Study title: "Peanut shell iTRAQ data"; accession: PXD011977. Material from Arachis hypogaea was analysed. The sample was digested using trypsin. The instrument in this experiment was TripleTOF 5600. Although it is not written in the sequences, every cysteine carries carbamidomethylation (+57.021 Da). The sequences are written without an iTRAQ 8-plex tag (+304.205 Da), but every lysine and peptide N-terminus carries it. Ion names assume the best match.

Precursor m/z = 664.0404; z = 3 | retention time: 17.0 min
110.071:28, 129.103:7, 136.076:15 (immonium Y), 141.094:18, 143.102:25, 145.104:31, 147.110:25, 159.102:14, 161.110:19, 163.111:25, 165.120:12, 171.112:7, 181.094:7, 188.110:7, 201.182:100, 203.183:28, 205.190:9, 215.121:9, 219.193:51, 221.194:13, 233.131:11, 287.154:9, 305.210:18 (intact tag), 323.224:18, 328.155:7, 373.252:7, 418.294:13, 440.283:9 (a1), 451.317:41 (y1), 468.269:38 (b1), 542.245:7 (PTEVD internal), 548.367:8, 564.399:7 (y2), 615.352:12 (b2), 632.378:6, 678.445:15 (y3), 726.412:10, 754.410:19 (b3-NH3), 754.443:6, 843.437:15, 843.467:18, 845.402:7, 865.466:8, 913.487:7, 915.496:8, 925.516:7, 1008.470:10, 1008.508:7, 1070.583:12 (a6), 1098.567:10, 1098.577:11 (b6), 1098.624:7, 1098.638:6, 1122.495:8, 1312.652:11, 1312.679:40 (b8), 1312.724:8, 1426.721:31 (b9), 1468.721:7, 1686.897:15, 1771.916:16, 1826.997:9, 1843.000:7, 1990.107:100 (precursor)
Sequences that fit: {"YFRPTEVDNLK": "99%"}
Modified residues: only the fixed ones | Formula: C77[13C]14H144N22[15N]2O25 | Error: -7.6 ppm | Share of listed intensity explained: 34% | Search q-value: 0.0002 | Precursor neutral mass: 1989.099 Da